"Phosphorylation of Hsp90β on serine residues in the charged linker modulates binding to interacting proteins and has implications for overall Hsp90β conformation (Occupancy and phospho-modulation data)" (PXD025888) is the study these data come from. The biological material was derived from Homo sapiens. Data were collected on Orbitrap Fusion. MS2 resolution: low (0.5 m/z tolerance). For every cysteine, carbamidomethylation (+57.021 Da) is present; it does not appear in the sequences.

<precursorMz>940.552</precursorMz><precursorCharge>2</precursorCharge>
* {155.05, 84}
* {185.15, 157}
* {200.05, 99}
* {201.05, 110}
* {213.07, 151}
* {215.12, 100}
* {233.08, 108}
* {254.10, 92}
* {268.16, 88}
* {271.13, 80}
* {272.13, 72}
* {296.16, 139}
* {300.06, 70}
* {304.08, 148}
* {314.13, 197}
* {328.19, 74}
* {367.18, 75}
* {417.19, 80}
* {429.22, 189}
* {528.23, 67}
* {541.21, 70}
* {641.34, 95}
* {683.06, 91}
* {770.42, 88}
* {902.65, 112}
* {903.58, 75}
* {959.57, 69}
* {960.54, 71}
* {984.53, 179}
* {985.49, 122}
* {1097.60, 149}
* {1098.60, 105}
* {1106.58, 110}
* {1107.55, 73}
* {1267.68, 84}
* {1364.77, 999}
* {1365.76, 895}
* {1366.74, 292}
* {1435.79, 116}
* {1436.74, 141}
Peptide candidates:
#1 VLTMAPGLITLEIVPFR[+10.0083] | firm, 99%
Calculated monoisotopic mass: 1879.0880 Da
From protein: Bifunctional 3'-phosphoadenosine 5'-phosphosulfate synthase 1 (PAPSS1, O43252)
Observed mass: 1879.089 Da
Annotated peaks:
1364.77	y_12
1365.76	y_12 isotope
314.13	b_3
429.22	y_3
984.53	y_8
185.15	a_2 or y_1
213.07	b_2
1097.60	y_9
296.16	b_3-H2O
985.49	y_8 isotope
1435.79	y_13
1098.60	y_9 isotope
641.34	y_5
683.06	y_12++
770.42	y_6
1267.68	y_11
417.19	a_4
528.23	y_4